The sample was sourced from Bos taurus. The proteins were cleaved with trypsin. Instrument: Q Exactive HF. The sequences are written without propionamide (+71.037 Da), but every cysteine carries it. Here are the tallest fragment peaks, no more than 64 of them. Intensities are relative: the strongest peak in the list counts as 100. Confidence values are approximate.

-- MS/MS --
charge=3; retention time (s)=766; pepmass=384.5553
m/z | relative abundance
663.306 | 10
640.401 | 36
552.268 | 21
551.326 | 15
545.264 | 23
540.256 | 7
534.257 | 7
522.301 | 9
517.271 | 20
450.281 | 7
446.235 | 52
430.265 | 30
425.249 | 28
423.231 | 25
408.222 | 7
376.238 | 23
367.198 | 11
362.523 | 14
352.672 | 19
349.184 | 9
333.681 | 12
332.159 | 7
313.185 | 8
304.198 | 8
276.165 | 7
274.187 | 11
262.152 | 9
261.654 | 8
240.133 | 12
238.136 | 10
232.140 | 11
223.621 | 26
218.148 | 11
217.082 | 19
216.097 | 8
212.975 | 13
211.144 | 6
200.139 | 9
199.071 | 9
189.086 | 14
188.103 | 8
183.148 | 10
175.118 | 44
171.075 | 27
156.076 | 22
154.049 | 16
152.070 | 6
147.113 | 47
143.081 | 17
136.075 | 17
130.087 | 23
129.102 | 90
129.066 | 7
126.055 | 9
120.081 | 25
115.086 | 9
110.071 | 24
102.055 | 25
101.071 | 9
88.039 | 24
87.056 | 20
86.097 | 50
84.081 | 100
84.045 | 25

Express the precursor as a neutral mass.
Result 1150.644 Da; calc: (m/z − 1.00728) × 3.

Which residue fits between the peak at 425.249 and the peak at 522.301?
Between the peaks lies a gap of 97.052, matching proline (P), for which the residue mass is 97.053.

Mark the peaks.
y1 = 175.118 | y2 = 262.152 | y3 = 349.184 | y4 = 446.235 | y4++ = 223.621 | y5 = 517.271 | b4 = 425.249 | b5 = 522.301 | b5++ = 261.654 | y3-NH3 = 332.159 | b4-NH3 = 408.222 | imm Q-NH3 = 84.045 | imm K-NH3 = 84.081 | imm L/I = 86.097 | imm Q = 101.071

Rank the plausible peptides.
KPAQPLAPSSR
Certainty: confident
Alternative assignments: none close